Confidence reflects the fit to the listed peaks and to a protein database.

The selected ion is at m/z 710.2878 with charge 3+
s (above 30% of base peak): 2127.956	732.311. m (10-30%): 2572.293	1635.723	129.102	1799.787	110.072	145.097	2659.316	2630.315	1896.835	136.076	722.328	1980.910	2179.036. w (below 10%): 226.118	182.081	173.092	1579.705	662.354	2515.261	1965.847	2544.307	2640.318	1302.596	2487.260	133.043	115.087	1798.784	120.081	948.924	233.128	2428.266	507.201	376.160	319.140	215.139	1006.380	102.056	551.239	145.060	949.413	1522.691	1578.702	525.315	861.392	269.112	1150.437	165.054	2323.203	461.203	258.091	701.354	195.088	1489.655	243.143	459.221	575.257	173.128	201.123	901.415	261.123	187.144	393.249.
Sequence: TANKC[Carbamidomethyl]FPC[Carbamidomethyl]GSGGC[Carbamidomethyl]PQMGHY
P(correct): 99%
Other contenders: -
PTMs: carbamidomethylation on C5, carbamidomethylation on C8 and carbamidomethylation on C13; Chemical formula: C87H129N27O28S4; Monoisotopic mass: 2127.8383 Da; Error: +1.5 ppm; Bonds covered: 10 of 18; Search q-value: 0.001; Protein match: Pancreatic triacylglycerol lipase (Pnlip, Q6P8U6); Location: 309-327; Organism: Mus musculus; Residues the ladder does not order: T1-A2, N3-C5, P7-C8, G9-S10, G11-C13, P14-Q15
Fragment annotation: 110.072 = imm(H), 120.081 = imm(F), 133.043 = imm(C(cam)), 136.076 = imm(Y), 145.097 = a2, 173.092 = b2, 182.081 = y1, 319.140 = y2, 376.160 = y3, 507.201 = y4, 551.239 = PQMGH internal, 575.257 = b5, 722.328 = b6, 732.311 = y6, 1006.380 = y9, 1150.437 = y11

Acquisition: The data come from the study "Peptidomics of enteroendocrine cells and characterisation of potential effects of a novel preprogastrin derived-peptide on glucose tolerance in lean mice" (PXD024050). The sample was prepared from Mus musculus. The experiment did not involve protease digestion of the sample. The instrument in this experiment was Q Exactive.